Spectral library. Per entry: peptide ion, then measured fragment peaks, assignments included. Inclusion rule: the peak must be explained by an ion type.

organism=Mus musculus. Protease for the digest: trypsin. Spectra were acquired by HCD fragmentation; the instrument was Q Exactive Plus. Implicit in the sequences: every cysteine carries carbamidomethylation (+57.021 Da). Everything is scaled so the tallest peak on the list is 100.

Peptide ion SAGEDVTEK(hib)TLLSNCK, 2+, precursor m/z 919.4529
129.066	7	AG internal
129.102	14	y1-H2O
130.086	10	y1-NH3
131.081	25	a2
147.113	19	y1
159.077	37	b2
173.131	7	VT-CO internal
187.072	41	GE internal
187.144	26	TL-CO internal
201.123	9	VT internal
215.141	7	TL internal
216.098	24	b3
245.077	10	ED internal
289.133	11	y2-H2O
302.099	46	GED internal
307.144	42	y2
316.187	8	K(hib)T internal
345.141	14	b4
404.161	14	y3-NH3
421.188	24	y3
427.221	12	TEK(hib)-H2O internal
442.158	19	b5-H2O
445.231	11	TEK(hib) internal
460.168	23	b5
491.195	8	y4-NH3
508.218	100	y4
541.228	7	b6-H2O
546.282	9	TEK(hib)T internal
621.305	55	y5
734.387	35	y6
818.416	7	y7-NH3
835.442	57	y7
1049.571	32	y8
1178.611	21	y9
1261.657	7	y10-H2O
1262.654	9	y10-H2O 13C
1279.661	50	y10
Conf.: 90%

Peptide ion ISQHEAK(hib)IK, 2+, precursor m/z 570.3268
101.071	45	imm(Q)
110.072	42	imm(H)
129.103	74	y1-H2O
130.086	67	y1-NH3
147.113	100	y1
173.129	20	a2
260.198	25	y2
406.238	77	y6^2+
415.219	23	EAK(hib) internal
461.263	37	y7-H2O^2+
461.758	51	y7-NH3^2+
474.330	19	y3
513.785	67	y8^2+
545.367	42	y4
552.277	18	HEAK(hib) internal
595.285	16	b5
666.327	24	b6
674.410	66	y5
811.470	88	y6
880.457	35	b7
1026.560	27	y8
Conf.: 90%